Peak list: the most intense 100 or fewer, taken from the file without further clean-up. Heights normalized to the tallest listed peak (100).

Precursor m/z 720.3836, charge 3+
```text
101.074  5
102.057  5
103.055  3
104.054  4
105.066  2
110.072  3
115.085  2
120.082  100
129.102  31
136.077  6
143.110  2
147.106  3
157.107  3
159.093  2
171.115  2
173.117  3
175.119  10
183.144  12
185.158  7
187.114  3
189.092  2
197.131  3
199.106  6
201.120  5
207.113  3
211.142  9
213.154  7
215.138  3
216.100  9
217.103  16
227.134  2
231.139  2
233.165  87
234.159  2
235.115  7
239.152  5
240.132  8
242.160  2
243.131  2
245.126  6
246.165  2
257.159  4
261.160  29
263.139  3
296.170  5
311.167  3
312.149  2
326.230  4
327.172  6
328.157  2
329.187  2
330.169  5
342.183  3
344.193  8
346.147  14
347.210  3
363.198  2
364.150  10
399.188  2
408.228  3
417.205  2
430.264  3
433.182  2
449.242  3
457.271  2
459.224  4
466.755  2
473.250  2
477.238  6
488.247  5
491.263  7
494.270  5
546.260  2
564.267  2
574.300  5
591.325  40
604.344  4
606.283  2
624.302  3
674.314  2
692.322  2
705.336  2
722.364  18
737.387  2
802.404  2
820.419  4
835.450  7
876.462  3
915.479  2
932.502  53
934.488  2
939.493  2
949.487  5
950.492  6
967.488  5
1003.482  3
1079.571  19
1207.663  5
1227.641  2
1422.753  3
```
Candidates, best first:
#1 FIFSEISQKFPIMPFTAR (prob. 0.99)
Elemental formula: C104H155N23O25S
Mass error: +0.2 ppm
Intensity explained: 63%
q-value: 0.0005
Precursor neutral mass: 2158.129 Da
Marked peaks: immonium M 104.05, immonium F 120.08, y1-H2O 157.11, y1 175.12, PI internal 211.14, SQ internal 216.10, a2 233.17, QK internal 257.16, b2 261.16, y5++ 296.17, PIM internal 342.18, SQK internal 344.19, FSE internal 364.15, b3 408.23, y8++ 466.76, IFSE internal 477.24, SQKF internal 491.26, y4 494.27, y5-NH3 574.30, y5 591.33, y10++ 604.34, b5 624.30, y6-NH3 705.34, y6 722.36, b6 737.39, y7 835.45, y15++ 876.46, y8-NH3 915.48, y8 932.50, y9 1079.57, y10 1207.66, b10 1227.64, y12 1422.75

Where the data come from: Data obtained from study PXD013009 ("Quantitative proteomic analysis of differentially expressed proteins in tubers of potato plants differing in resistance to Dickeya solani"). Sample organism: Solanum tuberosum. Experimental condition: material: tuber tissue. The protein sample was treated with trypsin for digestion. The spectra were recorded on Q Exactive.